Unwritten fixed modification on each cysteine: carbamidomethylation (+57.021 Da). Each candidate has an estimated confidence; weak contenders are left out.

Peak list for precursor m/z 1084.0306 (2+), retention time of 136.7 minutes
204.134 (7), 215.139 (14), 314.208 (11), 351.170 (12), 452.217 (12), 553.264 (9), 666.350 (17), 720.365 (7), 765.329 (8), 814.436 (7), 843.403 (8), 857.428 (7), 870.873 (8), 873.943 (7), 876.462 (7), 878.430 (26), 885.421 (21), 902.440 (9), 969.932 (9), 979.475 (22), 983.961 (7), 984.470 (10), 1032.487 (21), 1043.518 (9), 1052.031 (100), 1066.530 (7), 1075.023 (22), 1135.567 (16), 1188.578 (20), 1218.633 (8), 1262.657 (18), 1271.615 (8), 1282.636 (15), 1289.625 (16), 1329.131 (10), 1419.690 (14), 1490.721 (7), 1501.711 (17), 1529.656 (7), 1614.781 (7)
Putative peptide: ISYGGAQAHFGVTPDLTTM[Oxidation]GK
Probability: 99%
Runners-up: n/a
Modifications: oxidation on M19
Formula: C95H147N25O31S
Monoisotopic mass: 2166.0416 Da
Error: +2.3 ppm
Bonds covered: 13 of 20
Precursor neutral mass: 2166.047 Da
Order taken from the database: I1-S2, G4-Q7, G11-V12, P14-D15, G20-K21
Annotation: 204.134 y2, 215.139 int(LT), 351.170 y3, 452.217 y4, 553.264 y5, 666.350 y6, 814.436 y8-CH4SO, 857.428 a9, 878.430 y8, 885.421 b9, 902.440 y18++, 979.475 y9, 983.961 y19++, 984.470 y19++ isotope, 1032.487 b10, 1052.031 parent-CH4SO++, 1075.023 parent-H2O++, 1135.567 y11, 1188.578 b12, 1218.633 y12-CH4SO, 1271.615 b13-H2O, 1282.636 y12, 1289.625 b13, 1419.690 y13, 1490.721 y14, 1501.711 b15, 1614.781 b16

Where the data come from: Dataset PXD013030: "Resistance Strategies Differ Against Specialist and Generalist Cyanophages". Experimental condition: organism: Synechococcus; treatment: cyanophage infection. Digestion: trypsin. Fragmentation by HCD; spectra measured on Q Exactive.